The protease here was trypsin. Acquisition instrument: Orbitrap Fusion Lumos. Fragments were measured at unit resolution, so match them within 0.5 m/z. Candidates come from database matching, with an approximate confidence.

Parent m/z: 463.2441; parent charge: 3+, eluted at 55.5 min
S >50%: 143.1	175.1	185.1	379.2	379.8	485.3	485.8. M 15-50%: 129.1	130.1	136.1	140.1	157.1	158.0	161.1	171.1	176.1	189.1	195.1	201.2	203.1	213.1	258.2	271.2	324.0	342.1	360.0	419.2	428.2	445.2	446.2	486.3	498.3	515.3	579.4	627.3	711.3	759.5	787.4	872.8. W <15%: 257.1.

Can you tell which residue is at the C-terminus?
Arginine, R.

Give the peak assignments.
175.1 [y1 +R] | 515.3 [y4 +LAR] | 379.2 [y6 2+ +LE] | 872.8 [y7 +D] | 485.3 [y8 2+ +P] | 324.0 [y8 3+] | 579.4 [y10 2+ +ST] | 419.2 [b4] | 157.1 [y1-H2O] | 213.1 [b2-H2O] | 203.1 [a2] | 498.3 [b5-H2O or y4-NH3]

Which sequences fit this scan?
1. ETSTPDLELARR (99%)

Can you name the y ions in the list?
y1, y4, y6, y7, y8 and y10.

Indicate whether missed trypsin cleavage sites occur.
1, located after R11.

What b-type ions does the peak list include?
b4.

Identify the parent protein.
Isocitrate lyase (aceA, P0A9G6), residues 289 to 300.